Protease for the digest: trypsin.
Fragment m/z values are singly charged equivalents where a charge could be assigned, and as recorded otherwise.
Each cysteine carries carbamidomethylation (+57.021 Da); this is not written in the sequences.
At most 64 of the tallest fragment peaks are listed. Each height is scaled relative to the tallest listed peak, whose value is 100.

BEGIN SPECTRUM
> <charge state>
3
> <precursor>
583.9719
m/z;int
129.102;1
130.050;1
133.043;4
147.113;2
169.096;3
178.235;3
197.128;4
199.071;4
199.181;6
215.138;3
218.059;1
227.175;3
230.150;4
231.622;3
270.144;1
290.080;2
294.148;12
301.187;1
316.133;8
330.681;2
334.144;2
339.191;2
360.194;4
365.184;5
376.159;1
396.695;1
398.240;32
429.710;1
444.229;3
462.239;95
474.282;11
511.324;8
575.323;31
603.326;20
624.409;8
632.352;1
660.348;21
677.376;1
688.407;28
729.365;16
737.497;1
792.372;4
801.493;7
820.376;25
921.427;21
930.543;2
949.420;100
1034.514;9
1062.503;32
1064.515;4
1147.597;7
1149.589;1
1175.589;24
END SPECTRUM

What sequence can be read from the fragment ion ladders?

The neutral mass is 1748.894 Da for the 3+ precursor at m/z 583.9719.

From a start of water plus a proton (19.018), the y ions read from the C-terminal end:
y1 147.113: +128.095 = K
y2 294.148: +147.035 = M(+15.99)
y3 365.184: +71.036 = A
y4 462.239: +97.055 = P
y5 575.323: +113.084 = L/I
y6 688.407: +113.084 = L/I
y7 801.493: +113.086 = L/I
y8 930.543: +129.050 = E
y10 1147.597: +217.054 = a gap, perhaps C(+57.02) + G
Last y -> MH+ (whole peptide): 602.30 = a stretch of undetermined residues

b ladder as read from the N-terminus, with a proton (1.007) as the base:
b(n) 474.282: +473.275 = a stretch of undetermined residues
b(n) 603.326: +129.044 = E
b(n) 660.348: +57.022 = G
b(n) 820.376: +160.028 = C(+57.02)
b(n) 949.420: +129.044 = E
b(n) 1062.503: +113.083 = L/I
b(n) 1175.589: +113.086 = L/I

Together the steps give {473.275}EGCELLLPAM[Oxidation]K, with each open stretch written as its mass. I and L are not distinguished.

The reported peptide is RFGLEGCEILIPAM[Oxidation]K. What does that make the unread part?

Gap 473.275 -> RFGL (473.275)
The whole peptide comes to 1748.895 Da, against 1748.894 measured.

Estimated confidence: 99%
Fragment matches: [(129.102, "y1-H2O"), (133.043, "imm(C(cam))"), (147.113, "y1"), (169.096, "internal PA"), (199.181, "internal IL-CO"), (218.059, "internal GC"), (227.175, "internal IL"), (230.150, "y2-CH4SO"), (231.622, "y4^2"), (290.080, "internal CE"), (294.148, "y2"), (301.187, "y3-CH4SO"), (316.133, "internal PAM[Oxidation]"), (330.681, "b6^2"), (365.184, "y3"), (398.240, "y4-CH4SO"), (444.229, "y4-H2O"), (462.239, "y4"), (474.282, "b4"), (511.324, "y5-CH4SO"), (575.323, "y5"), (603.326, "b5"), (624.409, "y6-CH4SO"), (632.352, "a6"), (660.348, "b6"), (688.407, "y6"), (737.497, "y7-CH4SO"), (801.493, "y7"), (820.376, "b7"), (921.427, "a8"), (930.543, "y8"), (949.420, "b8"), (1034.514, "a9"), (1062.503, "b9"), (1147.597, "y10"), (1175.589, "b10")]